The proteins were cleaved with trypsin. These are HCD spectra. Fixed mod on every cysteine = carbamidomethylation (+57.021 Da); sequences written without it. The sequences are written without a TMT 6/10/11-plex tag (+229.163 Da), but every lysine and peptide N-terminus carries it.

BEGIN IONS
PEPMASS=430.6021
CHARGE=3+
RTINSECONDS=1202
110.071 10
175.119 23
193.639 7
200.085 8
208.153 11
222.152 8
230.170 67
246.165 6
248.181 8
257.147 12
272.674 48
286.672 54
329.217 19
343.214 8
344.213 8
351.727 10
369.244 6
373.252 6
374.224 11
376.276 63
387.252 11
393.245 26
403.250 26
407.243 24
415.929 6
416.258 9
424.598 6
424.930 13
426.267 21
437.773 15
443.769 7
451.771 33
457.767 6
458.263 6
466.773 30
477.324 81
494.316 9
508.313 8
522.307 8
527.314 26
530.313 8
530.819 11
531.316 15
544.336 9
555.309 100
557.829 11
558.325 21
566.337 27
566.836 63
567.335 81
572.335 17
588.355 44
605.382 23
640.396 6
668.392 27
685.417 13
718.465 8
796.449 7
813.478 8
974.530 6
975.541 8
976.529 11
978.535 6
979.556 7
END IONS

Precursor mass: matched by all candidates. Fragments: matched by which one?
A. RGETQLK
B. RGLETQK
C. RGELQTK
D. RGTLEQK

(C)

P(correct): 99%
Annotation: 193.639 b1++, 222.152 b2++, 230.170 tag ion, 286.672 b3++, 343.214 b4++, 376.276 y1, 407.243 b5++, 424.598 prec-H2O+++, 424.930 prec-NH3+++, 426.267 b2-NH3, 457.767 b6++, 477.324 y2, 544.336 a3, 555.309 b3-NH3, 572.335 b3, 588.355 y3-NH3, 605.382 y3, 668.392 b4-NH3, 685.417 b4, 718.465 y4, 796.449 b5-NH3, 813.478 b5